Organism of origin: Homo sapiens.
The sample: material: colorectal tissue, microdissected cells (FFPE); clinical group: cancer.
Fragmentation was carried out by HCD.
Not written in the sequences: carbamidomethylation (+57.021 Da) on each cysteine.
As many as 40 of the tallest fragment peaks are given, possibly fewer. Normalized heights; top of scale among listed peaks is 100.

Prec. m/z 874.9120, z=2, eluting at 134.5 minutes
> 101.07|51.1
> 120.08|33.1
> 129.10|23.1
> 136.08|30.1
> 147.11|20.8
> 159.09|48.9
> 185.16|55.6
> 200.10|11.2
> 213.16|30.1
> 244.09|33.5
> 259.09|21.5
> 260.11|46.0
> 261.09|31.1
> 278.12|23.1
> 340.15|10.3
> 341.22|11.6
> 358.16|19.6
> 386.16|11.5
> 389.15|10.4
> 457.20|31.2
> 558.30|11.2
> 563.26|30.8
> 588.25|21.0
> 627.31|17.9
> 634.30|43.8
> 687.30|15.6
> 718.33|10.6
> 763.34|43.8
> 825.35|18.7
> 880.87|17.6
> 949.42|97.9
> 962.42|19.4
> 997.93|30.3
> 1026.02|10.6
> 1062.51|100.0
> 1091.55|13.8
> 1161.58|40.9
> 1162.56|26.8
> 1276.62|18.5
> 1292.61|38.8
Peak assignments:
- y1 +K, 147.11
- y4 +CQQ, 563.26
- y5 +A, 634.30
- y6 +E, 763.34
- y7 +W, 949.42
- y8 +L, 1062.51
- y9 +V, 1161.58
- y10 +M, 1292.61
- b4, 386.16
- b5 +A, 457.20
- b6 +M, 588.25
- b7 +V, 687.30
- y1-H2O, 129.10
- internal VL-CO, 185.16
- internal AQ, 200.10
- internal VL, 213.16
- internal QD, 244.09
- imm Q, 101.07
- imm W, 159.09
Best match: AAQDAMVLWEACQQK
Chance of being right: 0.99
Monoisotopic mass: 1747.8022 Da
Bond coverage: 9 of 14
Source protein: Annexin A10 (ANXA10, Q9UJ72)
Observed mass: 1747.809 Da